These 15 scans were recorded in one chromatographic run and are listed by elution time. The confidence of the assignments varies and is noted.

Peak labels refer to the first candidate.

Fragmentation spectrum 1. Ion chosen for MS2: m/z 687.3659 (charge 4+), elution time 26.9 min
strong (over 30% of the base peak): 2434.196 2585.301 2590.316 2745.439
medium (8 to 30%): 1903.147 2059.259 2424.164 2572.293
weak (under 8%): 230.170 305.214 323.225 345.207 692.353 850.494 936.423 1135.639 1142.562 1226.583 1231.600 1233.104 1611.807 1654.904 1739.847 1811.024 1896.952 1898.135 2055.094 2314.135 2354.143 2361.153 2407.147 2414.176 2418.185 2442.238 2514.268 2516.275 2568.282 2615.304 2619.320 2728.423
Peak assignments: 305.214 is intact tag; 692.353 is b5; 850.494 is y6; 936.423 is b7; 1135.639 is y8; 1611.807 is b10; 1811.024 is y11; 1896.952 is b12; 2055.094 is y13
Potential peptides:
  (+304.21)-SAGGDEN(+0.98)K(+304.21)ENERPSAGSK(+304.21), probability 0.55
  (+304.21)-SAGGDENK(+304.21)EN(+0.98)ERPSAGSK(+304.21), probability 0.05
Measured neutral mass: 2745.434 Da

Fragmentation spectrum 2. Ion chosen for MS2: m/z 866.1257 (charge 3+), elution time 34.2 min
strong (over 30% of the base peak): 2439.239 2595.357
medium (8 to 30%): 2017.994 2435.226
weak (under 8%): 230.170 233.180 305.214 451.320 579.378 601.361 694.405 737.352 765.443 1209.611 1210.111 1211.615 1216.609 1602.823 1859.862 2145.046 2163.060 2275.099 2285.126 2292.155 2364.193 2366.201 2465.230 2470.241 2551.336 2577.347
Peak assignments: 305.214 is intact tag; 451.320 is y1; 579.378 is y3; 694.405 is y4; 737.352 is y13^2+; 765.443 is y5; 1216.609 is y10; 1602.823 is b10; 1859.862 is y17; 2017.994 is b15
Potential peptides:
  (+304.21)-K(+304.21)EAGEGAEAEGATADGAK(+304.21) with a sodium ion in place of a proton (+21.982 Da); the site is not settled, probability 0.40
Measured neutral mass: 2595.355 Da

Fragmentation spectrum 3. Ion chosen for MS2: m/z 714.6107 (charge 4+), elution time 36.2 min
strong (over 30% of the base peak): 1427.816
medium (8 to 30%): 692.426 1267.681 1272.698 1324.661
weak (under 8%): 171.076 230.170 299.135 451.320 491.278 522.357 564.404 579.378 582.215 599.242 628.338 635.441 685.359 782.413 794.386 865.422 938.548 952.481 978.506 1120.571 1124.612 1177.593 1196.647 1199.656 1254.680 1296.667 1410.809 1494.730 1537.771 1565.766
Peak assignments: 299.135 is int P(+15.99)GQ; 451.320 is y1; 491.278 is b2; 522.357 is y2; 579.378 is y3; 599.242 is int P(+15.99)GQNGE; 628.338 is b3; 685.359 is b4; 692.426 is y4; 782.413 is b5; 952.481 is b7; 1120.571 is b9; 1177.593 is b10; 1296.667 is a11; 1324.661 is b11; 1494.730 is b13; 1537.771 is a14; 1565.766 is b14
Potential peptides:
  (+304.21)-GEHGPP(+15.99)GPAGFP(+15.99)GAP(+15.99)GQNGEP(+15.99)GAK(+304.21), probability 0.70
Measured neutral mass: 2854.414 Da

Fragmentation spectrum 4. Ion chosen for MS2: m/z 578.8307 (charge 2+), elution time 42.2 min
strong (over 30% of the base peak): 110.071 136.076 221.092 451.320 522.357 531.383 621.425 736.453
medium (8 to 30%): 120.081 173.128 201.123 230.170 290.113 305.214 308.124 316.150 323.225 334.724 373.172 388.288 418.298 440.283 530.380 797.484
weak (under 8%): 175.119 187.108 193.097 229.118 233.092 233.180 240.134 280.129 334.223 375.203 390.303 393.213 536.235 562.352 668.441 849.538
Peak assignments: 136.076 is imm(Y); 173.128 is int SL-CO; 193.097 is a2; 201.123 is int SL; 221.092 is b2; 229.118 is int LD; 280.129 is a3; 290.113 is b3-H2O; 305.214 is intact tag; 308.124 is b3; 316.150 is int SLD; 373.172 is int GSLD; 451.320 is y1; 522.357 is y2; 536.235 is b5; 621.425 is y3; 736.453 is y4; 849.538 is y5
Potential peptides:
  YGSLDVAK(+304.21), probability 0.99
Backbone bonds with an ion: 6 of 7
Measured neutral mass: 1155.647 Da

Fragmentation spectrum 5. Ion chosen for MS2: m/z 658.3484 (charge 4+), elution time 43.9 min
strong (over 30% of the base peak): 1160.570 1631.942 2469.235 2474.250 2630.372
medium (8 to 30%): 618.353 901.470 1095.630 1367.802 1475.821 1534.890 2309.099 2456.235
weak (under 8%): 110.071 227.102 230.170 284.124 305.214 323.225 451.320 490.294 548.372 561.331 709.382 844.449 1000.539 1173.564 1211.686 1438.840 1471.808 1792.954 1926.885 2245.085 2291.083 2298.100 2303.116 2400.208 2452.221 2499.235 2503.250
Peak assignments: 305.214 is intact tag; 451.320 is y1; 548.372 is y2; 709.382 is b4; 844.449 is y10-H2O^2+; 1471.808 is y8-H2O; 1792.954 is y11; 2630.372 is parent
Potential peptides:
  (+304.21)-AEGFESESEEGATK(+304.21)PK(+304.21) with a sodium ion in place of a proton (+21.982 Da); the site is not settled, probability 0.40
Measured neutral mass: 2629.364 Da

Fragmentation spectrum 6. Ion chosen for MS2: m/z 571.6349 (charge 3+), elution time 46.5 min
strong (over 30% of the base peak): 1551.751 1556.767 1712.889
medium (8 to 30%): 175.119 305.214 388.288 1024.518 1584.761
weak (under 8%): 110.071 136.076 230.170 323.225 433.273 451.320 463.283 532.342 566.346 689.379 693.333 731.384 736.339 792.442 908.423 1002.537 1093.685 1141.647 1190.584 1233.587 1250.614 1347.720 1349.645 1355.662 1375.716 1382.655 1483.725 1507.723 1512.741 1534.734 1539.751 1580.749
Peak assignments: 136.076 is imm(Y); 175.119 is y1; 305.214 is intact tag; 463.283 is b2; 532.342 is a3; 731.384 is y7; 1002.537 is y10; 1233.587 is y12-NH3; 1250.614 is y12; 1347.720 is a12; 1375.716 is b12; 1712.889 is parent
Potential peptides:
  (+304.21)-SAPEVTAPGAPAYR with a sodium ion in place of a proton (+21.982 Da) (unlocalised), probability 0.40
Measured neutral mass: 1711.883 Da

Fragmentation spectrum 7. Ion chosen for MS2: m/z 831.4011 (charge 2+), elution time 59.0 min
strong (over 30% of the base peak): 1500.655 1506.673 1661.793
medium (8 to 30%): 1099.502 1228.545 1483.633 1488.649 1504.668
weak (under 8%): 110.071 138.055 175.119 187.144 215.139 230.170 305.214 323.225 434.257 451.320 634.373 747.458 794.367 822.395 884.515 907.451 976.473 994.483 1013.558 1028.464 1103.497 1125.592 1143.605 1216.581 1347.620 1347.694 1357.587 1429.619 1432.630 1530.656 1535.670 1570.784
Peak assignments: 175.119 is y1; 305.214 is intact tag; 434.257 is b1; 794.367 is b4; 822.395 is parent-H2O^2+; 907.451 is b5; 976.473 is b6-H2O; 994.483 is b6; 1028.464 is y8; 1099.502 is y9; 1228.545 is y10; 1661.793 is parent
Potential peptides:
  (+304.21)-EEAC(+57.02)LSVC(+57.02)FSR, probability 0.90
Backbone bonds with an ion: 7 of 10
Species: Rattus norvegicus
Measured neutral mass: 1660.788 Da

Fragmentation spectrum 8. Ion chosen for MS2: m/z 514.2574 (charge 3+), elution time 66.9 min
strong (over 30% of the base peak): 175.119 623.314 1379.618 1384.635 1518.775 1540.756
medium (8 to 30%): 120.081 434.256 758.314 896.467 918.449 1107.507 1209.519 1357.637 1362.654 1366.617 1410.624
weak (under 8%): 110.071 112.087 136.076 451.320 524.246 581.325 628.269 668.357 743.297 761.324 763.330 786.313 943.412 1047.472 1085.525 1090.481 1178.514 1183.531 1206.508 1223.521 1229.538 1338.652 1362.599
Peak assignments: 112.087 is imm(R-NH3); 120.081 is imm(F); 136.076 is imm(Y); 175.119 is y1; 434.256 is b1; 524.246 is y4; 581.325 is b2; 623.314 is y5; 668.357 is b3; 743.297 is y6-NH3; 918.449 is b5; 943.412 is y8-NH3; 1090.481 is y9-NH3; 1107.507 is y9; 1540.756 is parent
Potential peptides:
  (+304.21)-EFSIDVGYER + a sodium ion in place of a proton (+21.982 Da) (site open), probability 0.90
Species: Rattus norvegicus
Measured neutral mass: 1539.750 Da

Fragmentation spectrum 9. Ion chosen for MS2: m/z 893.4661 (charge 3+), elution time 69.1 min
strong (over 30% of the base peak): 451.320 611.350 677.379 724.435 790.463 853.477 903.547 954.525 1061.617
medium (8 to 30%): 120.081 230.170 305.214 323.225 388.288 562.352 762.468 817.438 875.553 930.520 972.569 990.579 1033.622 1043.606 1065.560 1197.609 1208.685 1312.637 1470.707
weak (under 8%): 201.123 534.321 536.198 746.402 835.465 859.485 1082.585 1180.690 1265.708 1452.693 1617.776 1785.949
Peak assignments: 120.081 is imm(F); 201.123 is int IS; 305.214 is intact tag; 451.320 is y1; 562.352 is b2; 611.350 is y2; 677.379 is b3; 724.435 is y3; 762.468 is a4; 790.463 is b4; 835.465 is y4-H2O; 853.477 is y4; 875.553 is a5; 903.547 is b5; 954.525 is y5; 972.569 is b6-H2O; 990.579 is b6; 1033.622 is a7; 1043.606 is b7-H2O; 1061.617 is b7; 1065.560 is y6-NH3; 1082.585 is y6; 1180.690 is a8; 1197.609 is y7; 1208.685 is b8; 1265.708 is b9; 1312.637 is y8; 1452.693 is y10-H2O; 1470.707 is y10; 1617.776 is y11
Potential peptides:
  K(+304.21)EDLISAFGTDDQTEIC(+57.02)K(+304.21), probability 0.98
Backbone bonds with an ion: 16 of 17
Species: Rattus norvegicus
Measured neutral mass: 2677.376 Da

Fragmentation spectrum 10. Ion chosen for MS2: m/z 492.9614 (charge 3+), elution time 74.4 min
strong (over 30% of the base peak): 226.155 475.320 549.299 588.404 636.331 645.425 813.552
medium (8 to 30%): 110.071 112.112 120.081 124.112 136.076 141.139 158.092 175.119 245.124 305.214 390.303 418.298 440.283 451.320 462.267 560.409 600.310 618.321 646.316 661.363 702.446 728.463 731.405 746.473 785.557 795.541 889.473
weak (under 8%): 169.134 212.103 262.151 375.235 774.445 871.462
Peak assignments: 158.092 is y1-NH3; 175.119 is y1; 245.124 is y2-NH3; 262.151 is y2; 305.214 is intact tag; 375.235 is y3; 390.303 is a1; 418.298 is b1; 462.267 is y4; 475.320 is b2; 549.299 is y5; 560.409 is a3; 588.404 is b3; 600.310 is y6-H2O; 618.321 is y6; 645.425 is b4; 728.463 is b5-H2O; 731.405 is y7; 746.473 is b5; 871.462 is y9-H2O; 889.473 is y9
Potential peptides:
  (+304.21)-LGLGTLS(-18.01)SSLSR, probability 0.80
Measured neutral mass: 1475.862 Da

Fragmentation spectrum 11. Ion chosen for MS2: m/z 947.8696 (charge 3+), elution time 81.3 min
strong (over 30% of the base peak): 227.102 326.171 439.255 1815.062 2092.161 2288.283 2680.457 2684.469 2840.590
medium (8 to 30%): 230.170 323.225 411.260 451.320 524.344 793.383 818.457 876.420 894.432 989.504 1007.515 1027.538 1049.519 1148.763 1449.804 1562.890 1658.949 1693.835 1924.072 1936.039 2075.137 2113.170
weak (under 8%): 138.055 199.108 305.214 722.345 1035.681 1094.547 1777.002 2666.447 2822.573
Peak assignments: 305.214 is intact tag; 451.320 is y1; 1027.538 is y6; 1035.681 is b4; 1148.763 is b5; 1693.835 is y12; 1815.062 is b11
Potential peptides:
  (+304.21)-K(+304.21)QGLLPLTFADPSDYNK(+304.21) + a sodium ion in place of a proton (+21.982 Da) (site open), probability 0.40
Measured neutral mass: 2840.587 Da

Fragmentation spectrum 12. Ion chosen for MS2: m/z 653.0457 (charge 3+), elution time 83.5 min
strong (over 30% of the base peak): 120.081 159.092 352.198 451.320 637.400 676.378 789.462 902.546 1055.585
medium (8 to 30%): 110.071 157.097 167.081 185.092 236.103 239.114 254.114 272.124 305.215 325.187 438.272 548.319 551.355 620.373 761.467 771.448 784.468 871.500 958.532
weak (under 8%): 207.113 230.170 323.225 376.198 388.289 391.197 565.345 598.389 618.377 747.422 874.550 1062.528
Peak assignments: 110.071 is imm(H); 120.081 is imm(F); 157.097 is int PS-CO; 159.092 is imm(W); 167.081 is int PS-H2O; 185.092 is int PS; 239.114 is b2; 254.114 is int PSS-H2O; 272.124 is int PSS; 305.215 is intact tag; 325.187 is int PVQ; 352.198 is b3; 438.272 is int LPVQ; 451.320 is y1; 548.319 is b5; 551.355 is int PVQLL; 620.373 is y2-NH3; 637.400 is y2; 676.378 is b6; 761.467 is a7; 771.448 is b7-H2O; 784.468 is y3; 789.462 is b7; 871.500 is y4; 874.550 is a8; 902.546 is b8; 958.532 is y5; 1055.585 is y6
Potential peptides:
  THLPVQLLPSSFWK(+304.21), probability 0.99
Backbone bonds with an ion: 11 of 13
Species: Rattus norvegicus
Measured neutral mass: 1956.115 Da

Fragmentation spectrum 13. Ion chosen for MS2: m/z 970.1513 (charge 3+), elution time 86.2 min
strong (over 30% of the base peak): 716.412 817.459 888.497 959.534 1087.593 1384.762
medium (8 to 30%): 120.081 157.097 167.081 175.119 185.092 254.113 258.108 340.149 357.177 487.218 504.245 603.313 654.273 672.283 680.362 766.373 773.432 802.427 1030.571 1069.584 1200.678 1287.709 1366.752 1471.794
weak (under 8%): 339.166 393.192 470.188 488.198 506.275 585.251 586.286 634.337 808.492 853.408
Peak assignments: 120.081 is imm(F); 157.097 is int SP-CO; 167.081 is int SP-H2O; 175.119 is y1; 185.092 is int SP; 258.108 is b2; 339.166 is b3-H2O; 340.149 is b3-NH3; 357.177 is b3; 393.192 is y3; 487.218 is b4-NH3; 488.198 is int PSSES; 504.245 is b4; 506.275 is y4; 585.251 is int PSPSSE; 586.286 is b5-NH3; 603.313 is b5; 716.412 is y6; 766.373 is b6; 817.459 is y7; 853.408 is b7; 888.497 is y8; 959.534 is y9; 1030.571 is y10; 1069.584 is y11-H2O; 1087.593 is y11; 1200.678 is y12; 1287.709 is y13; 1366.752 is y14-H2O; 1384.762 is y14; 1471.794 is y15
Potential peptides:
  QEVFVYSPSPSSESPSLGAAATPIIMSR, probability 0.99
Backbone bonds with an ion: 19 of 27
Measured neutral mass: 2907.432 Da

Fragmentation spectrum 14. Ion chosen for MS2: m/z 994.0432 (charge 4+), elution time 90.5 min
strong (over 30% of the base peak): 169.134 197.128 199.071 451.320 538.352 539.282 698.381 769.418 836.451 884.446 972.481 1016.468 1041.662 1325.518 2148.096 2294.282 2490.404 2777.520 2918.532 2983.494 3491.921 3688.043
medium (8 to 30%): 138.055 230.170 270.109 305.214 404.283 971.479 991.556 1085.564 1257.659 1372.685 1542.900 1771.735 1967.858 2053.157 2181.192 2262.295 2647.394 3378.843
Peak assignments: 199.071 is b2-H2O; 270.109 is b3-H2O; 305.214 is intact tag; 451.320 is y1; 538.352 is y2; 698.381 is y3; 769.418 is y4; 884.446 is y5; 971.479 is y6
Potential peptides:
  DTAPVLEGLK(+304.21)GEEITK(+304.21)EEIDILSDAC(+57.02)SK(+304.21), probability 0.60
Measured neutral mass: 3972.144 Da

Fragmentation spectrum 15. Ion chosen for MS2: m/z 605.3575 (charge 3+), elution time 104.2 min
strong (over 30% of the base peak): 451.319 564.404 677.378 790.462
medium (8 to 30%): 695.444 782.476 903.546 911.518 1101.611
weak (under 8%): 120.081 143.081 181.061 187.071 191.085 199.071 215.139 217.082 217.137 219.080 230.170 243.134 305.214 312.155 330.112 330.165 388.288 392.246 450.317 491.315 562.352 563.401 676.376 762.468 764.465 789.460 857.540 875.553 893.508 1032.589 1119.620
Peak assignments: 187.071 is int AD; 191.085 is int SM-CO; 199.071 is int ES-H2O; 215.139 is int IE-CO; 217.082 is int ES; 219.080 is int SM; 243.134 is int IE; 305.214 is intact tag; 312.155 is int IES-H2O; 330.165 is int IES; 392.246 is b1; 451.319 is y1; 491.315 is b2; 562.352 is b3; 564.404 is y2; 677.378 is b4; 695.444 is y3; 762.468 is a5; 764.465 is y4-H2O; 782.476 is y4; 790.462 is b5; 875.553 is a6; 893.508 is y5-H2O; 903.546 is b6; 911.518 is y5; 1032.589 is b7; 1101.611 is b8-H2O; 1119.620 is b8
Potential peptides:
  (+304.21)-SVADLIESMLK(+304.21), probability 0.99
Backbone bonds with an ion: 10 of 10
Species: Rattus norvegicus
Measured neutral mass: 1813.051 Da

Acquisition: Organism: Rattus norvegicus. Sample details: material: hippocampus; time: young adult (8 weeks old at start); tmt mix: ethanol gavage and water gavage rats; fraction: 18. Digestion: trypsin. The mass spectrometer used for acquisition was Q Exactive HF.